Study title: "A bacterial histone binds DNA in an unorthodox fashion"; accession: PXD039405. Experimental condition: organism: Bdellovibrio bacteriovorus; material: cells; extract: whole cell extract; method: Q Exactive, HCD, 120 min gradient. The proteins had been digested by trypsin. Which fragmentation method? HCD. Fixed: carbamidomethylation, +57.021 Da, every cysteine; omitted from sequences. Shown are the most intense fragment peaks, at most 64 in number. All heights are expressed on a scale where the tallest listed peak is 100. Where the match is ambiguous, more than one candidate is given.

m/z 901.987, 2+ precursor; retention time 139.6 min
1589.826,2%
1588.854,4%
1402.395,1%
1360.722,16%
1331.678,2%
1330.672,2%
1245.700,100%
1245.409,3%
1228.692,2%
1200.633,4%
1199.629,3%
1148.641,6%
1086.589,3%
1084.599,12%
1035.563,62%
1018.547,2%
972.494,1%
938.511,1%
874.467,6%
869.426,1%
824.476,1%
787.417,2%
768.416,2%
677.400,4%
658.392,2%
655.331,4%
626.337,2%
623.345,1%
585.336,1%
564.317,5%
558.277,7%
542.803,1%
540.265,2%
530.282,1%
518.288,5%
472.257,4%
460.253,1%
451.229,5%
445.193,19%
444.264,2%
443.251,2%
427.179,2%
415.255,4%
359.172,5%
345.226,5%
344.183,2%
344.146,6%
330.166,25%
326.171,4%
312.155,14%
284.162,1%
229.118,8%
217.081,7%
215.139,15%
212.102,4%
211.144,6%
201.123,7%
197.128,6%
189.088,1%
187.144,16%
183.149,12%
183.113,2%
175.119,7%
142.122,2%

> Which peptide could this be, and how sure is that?
ITDLDPLPNFLLFER [confident, 99%]

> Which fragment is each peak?
y(1): 175.119
y(3): 451.229
y(4): 564.317
y(5): 677.400
y(6): 824.476
y(7): 938.511
y(8): 1035.563
y(8) 2+: 518.288
y(9): 1148.641
y(10): 1245.700
y(10) 2+: 623.345
y(11): 1360.722
y(13): 1588.854
b(2): 215.139
b(3): 330.166
b(4): 443.251
b(5): 558.277
b(6): 655.331
b(7): 768.416
y(8)-NH3: 1018.547
y(10)-NH3: 1228.692
b(2)-H2O: 197.128
b(3)-H2O: 312.155
b(5)-H2O: 540.265
a(2): 187.144
a(4): 415.255
a(5): 530.282
internal PL-CO: 183.149
internal TD-CO: 189.088
internal DL-CO: 201.123
internal PL: 211.144
internal PN: 212.102
internal TD: 217.081
internal DL: 229.118
internal LDP: 326.171
internal DLD: 344.146
internal PNF: 359.172
internal TDLD: 445.193
internal LPNF: 472.257
internal PNFLL: 585.336

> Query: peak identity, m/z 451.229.
The signal at m/z 451.229 corresponds to y(3), namely the last 3 residues (FER), charge 1+.

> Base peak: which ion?
m/z 1245.700, ion y(10), the last 10 residues (PLPNFLLFER), charge 1+.

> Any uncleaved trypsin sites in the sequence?
Zero.